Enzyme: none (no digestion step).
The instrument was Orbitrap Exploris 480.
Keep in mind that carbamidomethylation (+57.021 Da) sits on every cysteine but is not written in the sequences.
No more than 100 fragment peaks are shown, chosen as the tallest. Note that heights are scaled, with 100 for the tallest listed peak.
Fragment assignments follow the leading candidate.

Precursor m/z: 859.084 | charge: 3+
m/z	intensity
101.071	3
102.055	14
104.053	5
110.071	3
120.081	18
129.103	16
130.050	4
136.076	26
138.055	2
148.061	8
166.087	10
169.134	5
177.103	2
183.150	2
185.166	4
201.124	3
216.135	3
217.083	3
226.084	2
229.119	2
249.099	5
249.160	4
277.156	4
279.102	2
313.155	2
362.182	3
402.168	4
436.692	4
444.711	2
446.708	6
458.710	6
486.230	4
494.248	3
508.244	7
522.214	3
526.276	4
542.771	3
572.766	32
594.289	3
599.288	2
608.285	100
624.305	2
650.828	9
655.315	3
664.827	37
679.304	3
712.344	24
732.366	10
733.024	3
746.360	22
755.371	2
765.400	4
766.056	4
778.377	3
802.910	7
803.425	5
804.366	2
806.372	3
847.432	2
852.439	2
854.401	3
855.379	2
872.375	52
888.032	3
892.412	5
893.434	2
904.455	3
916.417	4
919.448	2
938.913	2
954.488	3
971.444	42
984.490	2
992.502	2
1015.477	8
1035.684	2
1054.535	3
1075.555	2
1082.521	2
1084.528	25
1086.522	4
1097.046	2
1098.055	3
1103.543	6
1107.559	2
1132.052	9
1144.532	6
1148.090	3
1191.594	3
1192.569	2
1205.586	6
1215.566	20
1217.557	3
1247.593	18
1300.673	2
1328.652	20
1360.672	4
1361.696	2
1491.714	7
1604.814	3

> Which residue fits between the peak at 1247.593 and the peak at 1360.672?
Spacing 113.079 -> leucine or isoleucine (L/I), residue mass 113.084.

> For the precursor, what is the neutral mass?
2574.230 Da, obtained as 3 × (m/z − 1.00728).

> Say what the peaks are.
166.087 (y1) | 313.155 (y2) | 526.276 (y4) | 655.315 (y5) | 712.344 (y6) | 872.375 (y7) | 436.692 (y7^2) | 971.444 (y8) | 486.230 (y8^2) | 1084.528 (y9) | 542.771 (y9^2) | 1247.593 (y10) | 624.305 (y10^2) | 1360.672 (y11) | 249.099 (b2) | 362.182 (b3) | 522.214 (b4) | 402.168 (b7^2) | 916.417 (b8) | 458.710 (b8^2) | 1015.477 (b9) | 508.244 (b9^2) | 1144.532 (b10) | 572.766 (b10^2) | 1215.566 (b11) | 608.285 (b11^2) | 1328.652 (b12) | 664.827 (b12^2) | 1491.714 (b13) | 746.360 (b13^2) | 1604.814 (b14) | 802.910 (b14^2) | 852.439 (b15^2) | 1103.543 (b19^2) | 1132.052 (b20^2) | 1205.586 (b21^2) | 599.288 (b11-H2O^2) | 201.124 (internal VE-CO) | 229.119 (internal VE) | 249.160 (internal LY-CO) | 277.156 (internal LY) | 101.071 (immonium Q) | 102.055 (immonium E) | 110.071 (immonium H) | 120.081 (immonium F) | 136.076 (immonium Y)

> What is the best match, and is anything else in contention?
[-17.0265]-QHLCGSHLVEALYLVCGERGFF (99%)